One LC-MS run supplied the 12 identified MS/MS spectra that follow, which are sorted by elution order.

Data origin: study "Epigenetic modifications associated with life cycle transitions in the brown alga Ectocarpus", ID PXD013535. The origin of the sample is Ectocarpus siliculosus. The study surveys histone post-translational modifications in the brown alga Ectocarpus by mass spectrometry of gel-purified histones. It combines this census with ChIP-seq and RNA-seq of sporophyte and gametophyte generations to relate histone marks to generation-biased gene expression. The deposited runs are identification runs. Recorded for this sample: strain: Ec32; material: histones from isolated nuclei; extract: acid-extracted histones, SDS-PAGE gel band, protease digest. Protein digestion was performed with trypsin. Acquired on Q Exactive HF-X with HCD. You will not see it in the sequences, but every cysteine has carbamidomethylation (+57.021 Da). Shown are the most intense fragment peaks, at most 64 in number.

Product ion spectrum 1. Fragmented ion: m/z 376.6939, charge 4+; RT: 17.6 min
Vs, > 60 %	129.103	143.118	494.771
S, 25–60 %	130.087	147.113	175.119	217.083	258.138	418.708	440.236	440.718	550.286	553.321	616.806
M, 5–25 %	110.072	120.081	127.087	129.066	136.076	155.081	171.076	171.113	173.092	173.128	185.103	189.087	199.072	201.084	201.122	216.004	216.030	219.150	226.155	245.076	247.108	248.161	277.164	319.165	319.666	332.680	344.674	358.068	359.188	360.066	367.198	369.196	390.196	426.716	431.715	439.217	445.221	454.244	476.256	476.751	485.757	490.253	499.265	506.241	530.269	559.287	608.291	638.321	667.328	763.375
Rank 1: AVTDEPKEKEETK (99%)
Precursor mass error: +0.1 ppm
Measured neutral mass: 1502.746 Da
Peak identities: 129.103 is y1-H2O, 130.087 is y1-NH3, 143.118 is a2, 147.113 is y1, 171.113 is b2, 248.161 is y2, 445.221 is y11^3, 494.771 is y8^2, 506.241 is y4, 550.286 is y9-H2O^2, 559.287 is y9^2, 608.291 is y10-NH3^2, 616.806 is y10^2, 667.328 is y11^2

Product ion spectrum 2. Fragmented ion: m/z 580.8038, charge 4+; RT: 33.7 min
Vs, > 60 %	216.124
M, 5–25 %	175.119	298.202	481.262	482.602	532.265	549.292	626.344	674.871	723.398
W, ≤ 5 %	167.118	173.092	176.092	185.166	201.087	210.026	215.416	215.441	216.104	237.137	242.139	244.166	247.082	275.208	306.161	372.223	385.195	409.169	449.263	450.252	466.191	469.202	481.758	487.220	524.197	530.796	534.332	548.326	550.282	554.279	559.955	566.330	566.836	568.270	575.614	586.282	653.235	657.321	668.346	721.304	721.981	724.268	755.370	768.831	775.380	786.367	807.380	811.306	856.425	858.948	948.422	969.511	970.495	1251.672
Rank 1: TGGTTSVAEAPPPGKLTSEQHVR (90%)
Precursor mass error: +1.8 ppm
Measured neutral mass: 2319.186 Da
Peak identities: 175.119 is y1, 450.252 is y12^3, 482.602 is y13^3, 487.220 is b6-H2O, 549.292 is y15^3, 586.282 is b7-H2O, 626.344 is y11^2, 657.321 is b8-H2O, 668.346 is y5, 674.871 is y12^2, 723.398 is y13^2, 755.370 is y6, 786.367 is b9-H2O, 856.425 is y7, 858.948 is y16^2, 969.511 is y8, 1251.672 is y11

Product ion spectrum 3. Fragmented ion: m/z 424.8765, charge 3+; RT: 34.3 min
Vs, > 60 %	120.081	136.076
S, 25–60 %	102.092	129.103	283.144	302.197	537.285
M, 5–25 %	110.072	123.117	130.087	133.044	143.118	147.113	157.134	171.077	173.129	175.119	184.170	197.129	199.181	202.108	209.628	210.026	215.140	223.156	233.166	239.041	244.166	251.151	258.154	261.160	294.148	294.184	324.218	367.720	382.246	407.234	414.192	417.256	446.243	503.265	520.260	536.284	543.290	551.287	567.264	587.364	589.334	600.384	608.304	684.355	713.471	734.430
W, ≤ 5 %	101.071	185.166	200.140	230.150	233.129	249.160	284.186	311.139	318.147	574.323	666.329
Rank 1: KM(+15.99)GIPYCIM(+15.99)K (99%)
Precursor mass error: +0.0 ppm
Measured neutral mass: 1271.608 Da
Peak identities: 129.103 is y1-H2O, 130.087 is y1-NH3, 133.044 is immonium C(cam), 136.076 is immonium Y, 147.113 is y1, 230.150 is y2-CH4SO, 294.148 is y2, 318.147 is internal-M(+15.99)GI, 382.246 is b4-CH4SO, 407.234 is y3, 414.192 is y6^2, 446.243 is b4, 503.265 is y4-CH4SO, 543.290 is b5, 567.264 is y4, 666.329 is y5-CH4SO

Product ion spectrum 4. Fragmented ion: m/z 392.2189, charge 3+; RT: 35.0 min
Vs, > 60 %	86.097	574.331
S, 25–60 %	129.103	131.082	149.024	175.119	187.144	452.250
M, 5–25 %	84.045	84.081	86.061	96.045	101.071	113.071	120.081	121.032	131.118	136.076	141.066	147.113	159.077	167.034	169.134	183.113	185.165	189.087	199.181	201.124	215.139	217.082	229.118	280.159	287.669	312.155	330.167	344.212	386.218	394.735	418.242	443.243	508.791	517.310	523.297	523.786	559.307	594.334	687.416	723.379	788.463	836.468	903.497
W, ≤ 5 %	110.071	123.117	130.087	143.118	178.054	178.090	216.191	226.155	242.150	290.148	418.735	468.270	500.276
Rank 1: GTLDTIGVKDR (99%)
Precursor mass error: -0.4 ppm
Measured neutral mass: 1173.635 Da
Peak identities: 84.081 is immonium K-NH3, 86.097 is immonium L/I, 131.082 is a2, 141.066 is b2-H2O, 159.077 is b2, 175.119 is y1, 187.144 is internal-TL-CO, 189.087 is internal-DT-CO, 201.124 is internal-LD-CO, 215.139 is internal-TL, 217.082 is internal-DT, 229.118 is internal-LD, 287.669 is y5^2, 290.148 is y2, 312.155 is internal-TLD-H2O, 330.167 is internal-TLD, 344.212 is y6^2, 386.218 is p-H2O^3, 394.735 is y7^2, 418.242 is y3, 443.243 is y8-H2O^2, 452.250 is y8^2, 508.791 is y9^2, 517.310 is y4, 574.331 is y5, 687.416 is y6, 788.463 is y7, 903.497 is y8

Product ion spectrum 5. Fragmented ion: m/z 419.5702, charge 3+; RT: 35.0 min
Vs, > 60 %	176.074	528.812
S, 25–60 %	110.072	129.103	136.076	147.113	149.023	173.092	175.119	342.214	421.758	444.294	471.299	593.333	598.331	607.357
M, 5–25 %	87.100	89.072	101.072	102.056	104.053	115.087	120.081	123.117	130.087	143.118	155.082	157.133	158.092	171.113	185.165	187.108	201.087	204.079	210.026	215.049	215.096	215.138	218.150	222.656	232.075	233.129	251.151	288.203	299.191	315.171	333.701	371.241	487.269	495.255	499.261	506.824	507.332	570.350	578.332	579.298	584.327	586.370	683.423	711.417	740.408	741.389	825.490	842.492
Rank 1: AEDVTTLRPVR (99%)
Precursor mass error: +0.3 ppm
Measured neutral mass: 1255.689 Da
Peak identities: 102.056 is immonium E, 158.092 is y1-NH3, 173.092 is a2, 175.119 is y1, 201.087 is b2, 371.241 is y3, 471.299 is y8^2, 528.812 is y9^2, 584.327 is y10-H2O^2, 593.333 is y10^2, 825.490 is y7-NH3

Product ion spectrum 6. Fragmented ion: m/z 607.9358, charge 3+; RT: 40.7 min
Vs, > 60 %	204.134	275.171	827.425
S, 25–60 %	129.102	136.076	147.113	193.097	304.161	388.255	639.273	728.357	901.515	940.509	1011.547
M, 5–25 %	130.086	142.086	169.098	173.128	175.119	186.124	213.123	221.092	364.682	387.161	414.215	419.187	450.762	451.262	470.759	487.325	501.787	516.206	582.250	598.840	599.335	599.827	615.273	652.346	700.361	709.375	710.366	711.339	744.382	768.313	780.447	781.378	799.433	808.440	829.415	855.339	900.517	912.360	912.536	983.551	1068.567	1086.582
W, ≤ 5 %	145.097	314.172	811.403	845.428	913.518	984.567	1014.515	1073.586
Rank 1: GYFKGVEEGSEGYDER (99%)
Precursor mass error: +0.1 ppm
Measured neutral mass: 1820.786 Da
Peak identities: 136.076 is immonium Y, 175.119 is y1, 193.097 is a2, 221.092 is b2, 304.161 is y2, 419.187 is y3, 582.250 is y4, 639.273 is y5, 652.346 is b6, 768.313 is y6, 781.378 is b7, 855.339 is y7, 912.360 is y8
Apparently also in the isolation window: RDDEVIVIAGK, charge 2, m/z 607.84; its peaks: 147.113 is y1, 204.134 is y2, 275.171 is y3, 387.161 is b3, 388.255 is y4, 487.325 is y5, 516.206 is b4, 615.273 is b5, 728.357 is b6, 827.425 is b7, 940.509 is b8, 1011.547 is b9, 1068.567 is b10

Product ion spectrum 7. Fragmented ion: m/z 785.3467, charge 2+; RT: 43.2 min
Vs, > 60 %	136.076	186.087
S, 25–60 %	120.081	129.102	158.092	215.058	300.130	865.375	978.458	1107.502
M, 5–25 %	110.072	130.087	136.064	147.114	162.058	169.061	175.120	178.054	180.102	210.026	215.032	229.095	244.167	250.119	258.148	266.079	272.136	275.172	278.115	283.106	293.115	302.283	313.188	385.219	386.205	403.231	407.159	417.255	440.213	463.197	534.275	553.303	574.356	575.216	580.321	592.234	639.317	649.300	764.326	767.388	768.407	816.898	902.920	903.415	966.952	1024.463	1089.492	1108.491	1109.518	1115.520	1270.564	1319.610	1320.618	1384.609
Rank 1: NANYELTDDMQQK (99%)
Precursor mass error: +0.7 ppm
Measured neutral mass: 1568.679 Da
Peak identities: 129.102 is y1-H2O, 130.087 is y1-NH3, 136.076 is immonium Y, 147.114 is y1, 158.092 is a2, 169.061 is b2-NH3, 186.087 is b2, 250.119 is internal-NY-CO, 258.148 is y2-NH3, 272.136 is a3, 275.172 is y2, 278.115 is internal-NY, 283.106 is b3-NH3, 293.115 is internal-YE, 300.130 is b3, 385.219 is y3-H2O, 386.205 is y3-NH3, 403.231 is y3, 407.159 is internal-NYE, 463.197 is b4, 534.275 is y4, 575.216 is b5-NH3, 592.234 is b5, 649.300 is y5, 764.326 is y6, 865.375 is y7, 978.458 is y8, 1089.492 is y9-H2O, 1107.502 is y9, 1270.564 is y10, 1384.609 is y11

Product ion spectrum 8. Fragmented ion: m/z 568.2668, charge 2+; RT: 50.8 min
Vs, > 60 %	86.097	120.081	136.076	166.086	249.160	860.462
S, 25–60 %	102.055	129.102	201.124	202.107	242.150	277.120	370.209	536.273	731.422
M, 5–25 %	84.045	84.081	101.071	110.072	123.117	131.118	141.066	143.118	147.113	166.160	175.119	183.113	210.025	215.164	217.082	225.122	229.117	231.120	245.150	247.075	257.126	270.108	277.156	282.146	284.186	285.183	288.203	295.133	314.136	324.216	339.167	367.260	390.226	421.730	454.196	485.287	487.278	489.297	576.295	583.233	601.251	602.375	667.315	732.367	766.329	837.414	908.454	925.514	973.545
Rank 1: LQQPSEGTEF (90%)
Precursor mass error: -0.2 ppm
Measured neutral mass: 1134.519 Da
Peak identities: 84.045 is immonium E-H2O, 86.097 is immonium L/I, 101.071 is immonium Q, 102.055 is immonium E, 120.081 is immonium F, 166.086 is y1, 225.122 is b2-NH3, 242.150 is b2, 277.120 is y2-H2O, 295.133 is y2, 314.136 is internal-PSE, 370.209 is b3, 601.251 is internal-PSEGTE, 766.329 is y7
Apparently also in the isolation window: YLEELWRK, charge 2, m/z 568.81; its peaks: 147.113 is y1, 277.156 is b2, 489.297 is y3, 602.375 is y4, 731.422 is y5, 860.462 is y6, 973.545 is y7

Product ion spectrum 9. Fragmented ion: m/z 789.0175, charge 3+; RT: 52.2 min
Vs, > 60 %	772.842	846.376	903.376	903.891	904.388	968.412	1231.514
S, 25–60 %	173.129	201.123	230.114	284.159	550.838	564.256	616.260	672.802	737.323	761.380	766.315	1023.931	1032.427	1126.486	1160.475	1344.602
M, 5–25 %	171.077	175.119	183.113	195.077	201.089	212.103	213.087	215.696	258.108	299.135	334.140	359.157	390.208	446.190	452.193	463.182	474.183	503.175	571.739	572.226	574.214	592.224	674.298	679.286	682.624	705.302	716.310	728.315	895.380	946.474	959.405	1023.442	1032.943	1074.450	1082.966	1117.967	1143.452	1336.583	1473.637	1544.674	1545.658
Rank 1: ISTQEDFAEIAQEHSDCGSAR(+14.02) (98%)
Precursor mass error: +0.8 ppm
Measured neutral mass: 2364.031 Da
Peak identities: 173.129 is a2, 183.113 is b2-H2O, 201.089 is internal-AE, 201.123 is b2, 212.103 is internal-TQ-H2O, 230.114 is internal-TQ, 258.108 is internal-QE, 284.159 is b3-H2O, 334.140 is internal-DFA, 359.157 is internal-TQE, 446.190 is internal-STQE, 452.193 is y8^2, 463.182 is internal-EDFA, 474.183 is internal-TQED, 564.256 is y5, 571.739 is y10-H2O^2, 572.226 is y10-NH3^2, 616.260 is y11^2, 672.802 is y12^2, 674.298 is b6, 679.286 is y6, 728.315 is y13-H2O^2, 737.323 is y13^2, 766.315 is y7, 772.842 is y14^2, 846.376 is y15^2, 895.380 is y16-NH3^2, 903.376 is y8, 903.891 is y16^2, 904.388 is y16^2 isotope, 959.405 is y17-H2O^2, 968.412 is y17^2, 1023.442 is y18-H2O^2, 1023.931 is y18-NH3^2, 1032.427 is y9, 1074.450 is y19-NH3^2, 1082.966 is y19^2, 1117.967 is y20-NH3^2, 1126.486 is y20^2, 1143.452 is y10-NH3, 1160.475 is y10, 1231.514 is y11, 1344.602 is y12, 1473.637 is y13, 1544.674 is y14

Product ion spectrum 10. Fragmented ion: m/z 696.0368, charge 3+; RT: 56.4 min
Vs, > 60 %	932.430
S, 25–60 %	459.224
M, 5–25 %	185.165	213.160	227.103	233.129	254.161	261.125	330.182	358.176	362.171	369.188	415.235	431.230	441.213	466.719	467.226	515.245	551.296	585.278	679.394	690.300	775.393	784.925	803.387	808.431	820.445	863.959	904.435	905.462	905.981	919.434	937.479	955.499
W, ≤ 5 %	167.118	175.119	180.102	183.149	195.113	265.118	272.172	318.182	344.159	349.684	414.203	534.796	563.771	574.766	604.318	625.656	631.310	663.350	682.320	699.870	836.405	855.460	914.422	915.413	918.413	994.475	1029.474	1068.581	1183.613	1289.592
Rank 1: VLM(+15.99)SAGLSKDLFEKYNVR (99%)
Precursor mass error: -2.1 ppm
Measured neutral mass: 2085.089 Da
Peak identities: 175.119 is y1, 185.165 is a2, 213.160 is b2, 534.796 is y8^2, 551.296 is y4, 679.394 is y5, 699.870 is y11^2, 784.925 is y13^2, 808.431 is y6, 820.445 is y14^2, 863.959 is y15^2, 937.479 is y16^2, 955.499 is y7, 1068.581 is y8, 1183.613 is y9

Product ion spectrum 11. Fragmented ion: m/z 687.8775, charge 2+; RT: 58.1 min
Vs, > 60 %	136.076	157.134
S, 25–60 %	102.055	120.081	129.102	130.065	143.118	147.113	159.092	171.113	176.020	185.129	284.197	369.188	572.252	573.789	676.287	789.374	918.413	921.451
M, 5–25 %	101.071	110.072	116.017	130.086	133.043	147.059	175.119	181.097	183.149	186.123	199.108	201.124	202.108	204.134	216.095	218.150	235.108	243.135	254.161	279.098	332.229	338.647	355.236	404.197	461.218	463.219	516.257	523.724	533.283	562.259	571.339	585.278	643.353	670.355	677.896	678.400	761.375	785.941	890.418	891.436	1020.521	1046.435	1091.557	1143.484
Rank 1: GILAVDESTATIGK (90%)
Precursor mass error: +0.2 ppm
Measured neutral mass: 1373.740 Da
Peak identities: 102.055 is immonium E, 129.102 is y1-H2O, 130.086 is y1-NH3, 143.118 is a2, 147.113 is y1, 171.113 is b2, 186.123 is y2-H2O, 204.134 is y2, 284.197 is b3, 355.236 is b4, 921.451 is y9, 1020.521 is y10, 1091.557 is y11

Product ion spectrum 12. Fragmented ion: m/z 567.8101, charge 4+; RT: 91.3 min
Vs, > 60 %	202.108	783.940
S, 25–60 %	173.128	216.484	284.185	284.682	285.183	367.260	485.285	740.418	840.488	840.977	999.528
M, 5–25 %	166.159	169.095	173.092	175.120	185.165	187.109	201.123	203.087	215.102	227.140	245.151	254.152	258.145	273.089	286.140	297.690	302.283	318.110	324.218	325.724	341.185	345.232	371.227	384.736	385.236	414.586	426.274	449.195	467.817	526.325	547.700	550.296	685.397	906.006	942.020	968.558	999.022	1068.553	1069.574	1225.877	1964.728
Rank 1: ATVDAMISGLLKDVSKYSLEK (90%)
Precursor mass error: +1.3 ppm
Measured neutral mass: 2267.211 Da
Peak identities: 173.092 is b2, 254.152 is b3-H2O, 258.145 is y2-H2O, 286.140 is internal-VDA, 318.110 is internal-DAM, 371.227 is y3-H2O, 740.418 is y13^2, 783.940 is y14^2, 840.488 is y15^2, 906.006 is y16^2, 999.022 is y18^2, 999.528 is y18^2 isotope, 1068.553 is y9